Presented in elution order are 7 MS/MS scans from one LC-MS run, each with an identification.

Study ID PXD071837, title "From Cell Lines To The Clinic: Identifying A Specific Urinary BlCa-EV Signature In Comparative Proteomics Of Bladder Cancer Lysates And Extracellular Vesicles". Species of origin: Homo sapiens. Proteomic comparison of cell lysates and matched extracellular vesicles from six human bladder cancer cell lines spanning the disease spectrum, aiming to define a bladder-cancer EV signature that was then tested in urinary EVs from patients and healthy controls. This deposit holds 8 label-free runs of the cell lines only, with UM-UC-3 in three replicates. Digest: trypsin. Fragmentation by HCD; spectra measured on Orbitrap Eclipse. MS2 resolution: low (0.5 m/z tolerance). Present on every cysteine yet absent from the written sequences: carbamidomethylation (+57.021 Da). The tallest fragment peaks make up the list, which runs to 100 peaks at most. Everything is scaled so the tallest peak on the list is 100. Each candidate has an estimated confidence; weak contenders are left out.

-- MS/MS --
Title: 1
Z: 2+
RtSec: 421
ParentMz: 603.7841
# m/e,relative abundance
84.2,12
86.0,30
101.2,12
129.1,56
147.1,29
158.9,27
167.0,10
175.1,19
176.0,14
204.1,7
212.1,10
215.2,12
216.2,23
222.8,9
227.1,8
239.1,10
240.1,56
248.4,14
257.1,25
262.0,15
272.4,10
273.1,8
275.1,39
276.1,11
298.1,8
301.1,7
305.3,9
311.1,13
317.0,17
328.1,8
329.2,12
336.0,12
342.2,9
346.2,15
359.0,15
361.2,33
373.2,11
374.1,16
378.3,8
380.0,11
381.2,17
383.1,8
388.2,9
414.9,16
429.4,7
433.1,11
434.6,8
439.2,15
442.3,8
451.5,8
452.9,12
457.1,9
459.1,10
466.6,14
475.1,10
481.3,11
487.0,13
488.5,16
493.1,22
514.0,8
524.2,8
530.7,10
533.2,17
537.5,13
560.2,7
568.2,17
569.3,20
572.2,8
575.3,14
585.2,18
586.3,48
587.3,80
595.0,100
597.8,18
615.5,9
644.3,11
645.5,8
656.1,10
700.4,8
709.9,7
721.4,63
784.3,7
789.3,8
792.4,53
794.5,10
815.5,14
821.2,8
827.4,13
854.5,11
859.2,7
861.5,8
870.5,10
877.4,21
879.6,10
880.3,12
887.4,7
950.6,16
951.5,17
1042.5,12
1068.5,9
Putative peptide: QQASASTDGVDK [very strong]
Bond coverage: 8 of 11
From protein: Transcriptional regulator ATRX (ATRX, P46100)
Ions assigned: 595.0 -> parent-H2O²⁺, 721.4 -> y7, 129.1 -> y1-H2O, 240.1 -> b2-NH3, 792.4 -> y8, 361.2 -> y3, 147.1 -> y1, 257.1 -> b2, 533.2 -> y5, 311.1 -> b3-NH3, 239.1 -> b2-H2O, 328.1 -> b3, 789.3 -> b8

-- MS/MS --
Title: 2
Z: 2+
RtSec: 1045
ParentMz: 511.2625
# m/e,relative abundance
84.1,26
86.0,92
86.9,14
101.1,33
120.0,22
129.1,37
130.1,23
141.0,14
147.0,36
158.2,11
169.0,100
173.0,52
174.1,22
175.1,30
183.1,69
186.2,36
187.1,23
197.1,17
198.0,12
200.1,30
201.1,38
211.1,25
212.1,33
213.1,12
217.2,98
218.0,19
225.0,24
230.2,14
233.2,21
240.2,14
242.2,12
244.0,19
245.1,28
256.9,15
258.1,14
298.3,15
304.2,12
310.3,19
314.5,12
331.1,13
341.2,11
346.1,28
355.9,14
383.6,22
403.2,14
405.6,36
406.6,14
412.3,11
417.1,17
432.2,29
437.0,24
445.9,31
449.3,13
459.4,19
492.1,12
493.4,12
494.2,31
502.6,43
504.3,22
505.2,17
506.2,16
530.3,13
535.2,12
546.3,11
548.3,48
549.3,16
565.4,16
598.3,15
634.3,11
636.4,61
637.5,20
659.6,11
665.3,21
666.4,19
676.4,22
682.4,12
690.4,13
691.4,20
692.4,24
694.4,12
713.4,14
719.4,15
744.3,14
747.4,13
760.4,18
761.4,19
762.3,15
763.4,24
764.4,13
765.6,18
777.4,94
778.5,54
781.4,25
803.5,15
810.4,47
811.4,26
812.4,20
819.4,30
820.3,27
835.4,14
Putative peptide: LMTQMAQAK [very strong]
Bond coverage: 4 of 8
From protein: Tripartite motif-containing protein 44 (TRIM44, Q96DX7)
Ions assigned: 217.2 -> a2, 777.4 -> y7, 778.5 -> y7 iso1, 548.3 -> y5, 502.6 -> parent-H2O²⁺, 129.1 -> y1-H2O, 147.0 -> y1, 200.1 -> y2-H2O, 245.1 -> b2, 346.1 -> b3 or y3, 676.4 -> y6 or b6, 417.1 -> y4, 549.3 -> y5 iso1

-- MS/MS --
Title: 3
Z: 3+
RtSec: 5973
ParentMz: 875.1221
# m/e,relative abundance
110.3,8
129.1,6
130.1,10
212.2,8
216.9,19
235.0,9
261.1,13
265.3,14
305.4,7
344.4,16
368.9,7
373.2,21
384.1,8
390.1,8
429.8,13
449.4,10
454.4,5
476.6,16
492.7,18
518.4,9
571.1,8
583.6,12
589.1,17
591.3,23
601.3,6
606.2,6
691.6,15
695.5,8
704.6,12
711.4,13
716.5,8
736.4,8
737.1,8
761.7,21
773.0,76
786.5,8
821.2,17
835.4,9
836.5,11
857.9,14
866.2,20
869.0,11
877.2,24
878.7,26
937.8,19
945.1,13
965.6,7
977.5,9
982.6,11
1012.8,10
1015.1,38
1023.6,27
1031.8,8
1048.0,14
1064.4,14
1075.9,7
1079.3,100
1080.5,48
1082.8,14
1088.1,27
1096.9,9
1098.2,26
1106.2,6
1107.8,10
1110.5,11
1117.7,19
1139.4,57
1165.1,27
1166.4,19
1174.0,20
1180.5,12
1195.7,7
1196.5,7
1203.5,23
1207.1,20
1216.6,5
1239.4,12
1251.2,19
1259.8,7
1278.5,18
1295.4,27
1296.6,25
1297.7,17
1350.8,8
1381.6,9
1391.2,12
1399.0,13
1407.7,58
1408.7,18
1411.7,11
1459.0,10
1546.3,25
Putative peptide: NPETRPSAAQLLEHPFVSSITSNK [very strong]
Bond coverage: 12 of 23
From protein: Serine/threonine-protein kinase 10 (STK10, O94804)
Ions assigned: 1079.3 -> y10, 773.0 -> b14²⁺, 1407.7 -> b13, 1088.1 -> b20²⁺, 761.7 -> y21³⁺, 1278.5 -> b12, 1408.7 -> b13 iso1, 821.2 -> b15²⁺, 261.1 -> y2, 704.6 -> b13²⁺, 1239.4 -> b23²⁺, 869.0 -> parent-H2O³⁺, 982.6 -> y9, 835.4 -> y8, 736.4 -> y7, 1031.8 -> b19²⁺, 786.5 -> y14²⁺, 368.9 -> y7²⁺, 129.1 -> y1-H2O, 1216.6 -> y11

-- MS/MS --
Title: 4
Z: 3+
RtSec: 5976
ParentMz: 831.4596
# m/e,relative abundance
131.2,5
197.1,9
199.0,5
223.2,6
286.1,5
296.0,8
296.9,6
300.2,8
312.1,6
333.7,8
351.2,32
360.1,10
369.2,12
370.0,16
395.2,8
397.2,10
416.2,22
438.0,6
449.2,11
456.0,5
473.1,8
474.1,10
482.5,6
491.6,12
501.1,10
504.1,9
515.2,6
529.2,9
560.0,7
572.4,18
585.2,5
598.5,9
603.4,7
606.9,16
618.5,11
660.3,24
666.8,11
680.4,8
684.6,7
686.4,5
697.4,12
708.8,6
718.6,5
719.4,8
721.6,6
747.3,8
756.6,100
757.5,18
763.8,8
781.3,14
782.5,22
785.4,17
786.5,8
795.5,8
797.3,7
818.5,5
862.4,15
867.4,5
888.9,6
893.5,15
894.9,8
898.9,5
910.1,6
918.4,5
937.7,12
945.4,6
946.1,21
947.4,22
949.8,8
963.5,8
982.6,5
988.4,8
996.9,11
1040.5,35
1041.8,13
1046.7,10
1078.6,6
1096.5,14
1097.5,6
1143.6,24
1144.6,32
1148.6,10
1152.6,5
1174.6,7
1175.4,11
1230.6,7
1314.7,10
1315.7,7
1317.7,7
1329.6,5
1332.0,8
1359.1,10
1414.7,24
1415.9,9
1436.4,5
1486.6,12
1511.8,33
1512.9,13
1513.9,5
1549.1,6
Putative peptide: TPTISPVITAPPSSPVLDTSDIRK [very strong]
Bond coverage: 14 of 23
From protein: Protein bicaudal D homolog 1 (BICD1, Q96G01)
Ions assigned: 756.6 -> y14²⁺, 1040.5 -> y20²⁺, 1511.8 -> y14, 1143.6 -> y10, 1414.7 -> y13, 416.2 -> y3, 947.4 -> y8, 572.4 -> y10²⁺, 1512.9 -> y14 iso1, 996.9 -> y19²⁺, 474.1 -> y8²⁺, 1046.7 -> y9, 360.1 -> y6²⁺, 395.2 -> b4-H2O, 747.3 -> y14-H2O²⁺, 719.4 -> y6, 300.2 -> b3, 963.5 -> b10-H2O, 1230.6 -> y11, 1317.7 -> y12, 1078.6 -> b11, 199.0 -> b2, 898.9 -> y17²⁺, 286.1 -> y2-NH3

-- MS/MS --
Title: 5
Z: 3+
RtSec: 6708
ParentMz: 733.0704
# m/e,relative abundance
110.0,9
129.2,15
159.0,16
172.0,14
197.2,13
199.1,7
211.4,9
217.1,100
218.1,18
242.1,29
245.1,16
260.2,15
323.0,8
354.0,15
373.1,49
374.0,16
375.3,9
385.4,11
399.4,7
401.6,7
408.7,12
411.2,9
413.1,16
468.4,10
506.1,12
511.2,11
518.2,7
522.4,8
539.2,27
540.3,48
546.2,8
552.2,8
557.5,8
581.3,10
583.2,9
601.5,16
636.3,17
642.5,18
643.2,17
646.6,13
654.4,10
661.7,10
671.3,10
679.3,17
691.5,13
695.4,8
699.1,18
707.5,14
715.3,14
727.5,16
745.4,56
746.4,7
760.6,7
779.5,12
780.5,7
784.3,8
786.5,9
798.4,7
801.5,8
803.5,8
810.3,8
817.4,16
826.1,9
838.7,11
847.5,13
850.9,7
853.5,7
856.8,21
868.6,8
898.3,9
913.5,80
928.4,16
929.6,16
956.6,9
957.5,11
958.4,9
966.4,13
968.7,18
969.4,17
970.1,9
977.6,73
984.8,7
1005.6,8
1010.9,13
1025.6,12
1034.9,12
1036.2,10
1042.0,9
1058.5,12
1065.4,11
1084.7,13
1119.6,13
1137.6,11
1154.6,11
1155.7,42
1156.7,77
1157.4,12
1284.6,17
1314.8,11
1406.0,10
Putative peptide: MIQIEWIKPELAPVSSDLK [very strong]
Bond coverage: 11 of 18
From protein: Interleukin-31 receptor subunit alpha (IL31RA, Q8NI17)
Ions assigned: 217.1 -> a2, 745.4 -> y7, 373.1 -> b3, 1155.7 -> y11, 699.1 -> y13²⁺, 642.5 -> y12²⁺, 929.6 -> y9, 245.1 -> b2, 374.0 -> b3 iso1, 159.0 -> W immonium, 129.2 -> y1-H2O, 260.2 -> y2, 691.5 -> b11²⁺, 408.7 -> y8²⁺, 375.3 -> y3, 801.5 -> b6, 868.6 -> b15²⁺, 784.3 -> b6-NH3, 746.4 -> y7 iso1, 798.4 -> y8-H2O

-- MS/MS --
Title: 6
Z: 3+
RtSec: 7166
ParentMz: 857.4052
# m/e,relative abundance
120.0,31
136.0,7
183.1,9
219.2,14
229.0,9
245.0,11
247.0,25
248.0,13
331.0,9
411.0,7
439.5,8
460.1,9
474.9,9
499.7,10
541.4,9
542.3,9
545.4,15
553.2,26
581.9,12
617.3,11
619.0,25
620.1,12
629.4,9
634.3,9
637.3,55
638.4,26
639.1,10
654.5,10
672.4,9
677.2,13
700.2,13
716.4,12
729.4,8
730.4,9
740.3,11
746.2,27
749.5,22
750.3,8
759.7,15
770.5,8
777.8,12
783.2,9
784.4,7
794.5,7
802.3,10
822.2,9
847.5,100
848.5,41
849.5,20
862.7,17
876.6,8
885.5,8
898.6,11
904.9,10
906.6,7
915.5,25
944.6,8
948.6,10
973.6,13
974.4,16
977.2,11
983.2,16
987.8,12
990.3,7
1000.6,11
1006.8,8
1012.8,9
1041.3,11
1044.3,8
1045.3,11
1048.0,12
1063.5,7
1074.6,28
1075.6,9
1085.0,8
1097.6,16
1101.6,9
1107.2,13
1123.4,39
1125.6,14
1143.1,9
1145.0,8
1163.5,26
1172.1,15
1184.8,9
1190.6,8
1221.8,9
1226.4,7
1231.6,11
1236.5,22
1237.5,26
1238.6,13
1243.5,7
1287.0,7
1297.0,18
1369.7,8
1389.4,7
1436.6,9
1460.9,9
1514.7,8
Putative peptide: DMMPTRFEDLMENLPLPEYTK [very strong]
Bond coverage: 7 of 20
From protein: Lysine-specific demethylase 3B (KDM3B, Q7LBC6)
Ions assigned: 847.5 -> y7, 637.3 -> y5, 848.5 -> y7 iso1, 1123.4 -> b9, 120.0 -> F immonium, 1074.6 -> y9, 638.4 -> y5 iso1, 247.0 -> b2, 619.0 -> b10²⁺, 1236.5 -> b10, 219.2 -> a2, 1075.6 -> y9 iso1, 750.3 -> y6, 136.0 -> Y immonium, 990.3 -> b8-H2O

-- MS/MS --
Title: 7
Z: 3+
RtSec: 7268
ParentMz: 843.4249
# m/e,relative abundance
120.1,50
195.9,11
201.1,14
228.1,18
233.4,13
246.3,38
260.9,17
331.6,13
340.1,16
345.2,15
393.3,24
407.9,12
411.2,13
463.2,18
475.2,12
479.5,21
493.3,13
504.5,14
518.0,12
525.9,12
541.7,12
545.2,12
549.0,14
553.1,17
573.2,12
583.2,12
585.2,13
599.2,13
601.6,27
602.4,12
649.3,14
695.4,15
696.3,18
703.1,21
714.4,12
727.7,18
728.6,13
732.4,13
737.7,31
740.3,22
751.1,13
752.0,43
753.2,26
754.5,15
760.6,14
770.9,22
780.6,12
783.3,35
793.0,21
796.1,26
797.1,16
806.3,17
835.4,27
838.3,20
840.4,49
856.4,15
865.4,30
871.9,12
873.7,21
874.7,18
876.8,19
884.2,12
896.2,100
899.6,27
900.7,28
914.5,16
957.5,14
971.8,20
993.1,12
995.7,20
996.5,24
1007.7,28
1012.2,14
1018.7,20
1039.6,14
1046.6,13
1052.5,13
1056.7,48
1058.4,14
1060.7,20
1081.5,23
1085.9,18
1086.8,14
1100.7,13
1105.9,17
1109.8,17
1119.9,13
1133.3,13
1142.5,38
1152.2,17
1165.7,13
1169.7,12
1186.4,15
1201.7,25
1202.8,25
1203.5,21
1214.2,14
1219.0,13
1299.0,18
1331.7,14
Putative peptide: MNYETVLSLEFPFPKPDMITR [very strong]
Bond coverage: 7 of 20
From protein: Pogo transposable element with KRAB domain (POGK, Q9P215)
Ions assigned: 896.2 -> y15²⁺, 120.1 -> F immonium, 1142.5 -> y19²⁺, 246.3 -> b2, 601.6 -> y10²⁺, 796.1 -> y13²⁺, 1201.7 -> y10, 1060.7 -> y18²⁺, 228.1 -> b2-H2O, 957.5 -> y8, 732.4 -> y6